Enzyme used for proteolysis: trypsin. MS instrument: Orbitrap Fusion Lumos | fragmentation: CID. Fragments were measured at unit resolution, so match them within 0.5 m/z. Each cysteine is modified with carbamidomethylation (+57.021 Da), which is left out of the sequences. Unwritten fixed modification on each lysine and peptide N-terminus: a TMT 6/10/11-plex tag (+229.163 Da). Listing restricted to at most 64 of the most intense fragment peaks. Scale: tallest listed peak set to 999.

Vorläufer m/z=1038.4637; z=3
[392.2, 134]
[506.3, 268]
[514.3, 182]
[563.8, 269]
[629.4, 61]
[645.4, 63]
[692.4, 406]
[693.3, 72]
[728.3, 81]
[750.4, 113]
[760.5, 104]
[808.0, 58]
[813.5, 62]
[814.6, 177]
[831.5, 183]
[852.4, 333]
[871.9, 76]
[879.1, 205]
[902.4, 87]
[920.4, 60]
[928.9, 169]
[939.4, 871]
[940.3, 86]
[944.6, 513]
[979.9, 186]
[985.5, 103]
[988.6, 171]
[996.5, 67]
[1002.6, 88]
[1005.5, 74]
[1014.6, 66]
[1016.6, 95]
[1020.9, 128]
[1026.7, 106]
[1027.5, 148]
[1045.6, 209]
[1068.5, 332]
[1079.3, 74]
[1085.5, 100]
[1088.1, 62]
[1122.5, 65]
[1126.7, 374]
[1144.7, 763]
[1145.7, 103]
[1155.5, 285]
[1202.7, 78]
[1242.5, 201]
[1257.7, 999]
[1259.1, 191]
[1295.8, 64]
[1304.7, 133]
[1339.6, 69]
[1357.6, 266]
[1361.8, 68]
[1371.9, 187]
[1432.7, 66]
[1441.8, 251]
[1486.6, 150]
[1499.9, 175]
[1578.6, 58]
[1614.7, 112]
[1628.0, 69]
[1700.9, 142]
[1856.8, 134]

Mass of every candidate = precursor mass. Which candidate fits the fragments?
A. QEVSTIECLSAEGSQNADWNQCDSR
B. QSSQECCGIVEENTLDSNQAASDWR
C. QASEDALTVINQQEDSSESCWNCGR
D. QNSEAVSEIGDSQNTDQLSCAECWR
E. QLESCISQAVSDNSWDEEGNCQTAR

Choice C (QASEDALTVINQQEDSSESCWNCGR). How many b and y ions match? 1 for A, 1 for B, 27 for C, 1 for D and 2 for E.

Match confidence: confident, 98%
Matched peaks: 392.2 y3, 506.3 y4, 629.4 b10(2+), 645.4 b4, 692.4 y5, 693.3 y5+i, 750.4 b12(2+), 760.5 b5, 808.0 y13(2+), 813.5 b6-H2O, 814.6 b13(2+), 831.5 b6, 852.4 y6, 871.9 y14(2+), 879.1 b14(2+), 928.9 y15(2+), 939.4 y7, 940.3 y7+i, 944.6 b7, 979.9 b16(2+), 985.5 y16(2+), 1014.6 b17-H2O(2+), 1027.5 b8-H2O, 1045.6 b8, 1068.5 y8, 1079.3 b18-H2O(2+), 1085.5 y18(2+), 1088.1 b18(2+), 1122.5 b19-H2O(2+), 1126.7 b9-H2O, 1144.7 b9, 1145.7 b9+i, 1155.5 y9, 1202.7 b20-H2O(2+), 1242.5 y10, 1257.7 b10, 1295.8 b21-H2O(2+), 1304.7 b21(2+), 1339.6 y11-H2O, 1357.6 y11, 1361.8 b22(2+), 1371.9 b11, 1432.7 b23-H2O(2+), 1441.8 b23(2+), 1486.6 y12, 1499.9 b12, 1614.7 y13, 1628.0 b13, 1856.8 y15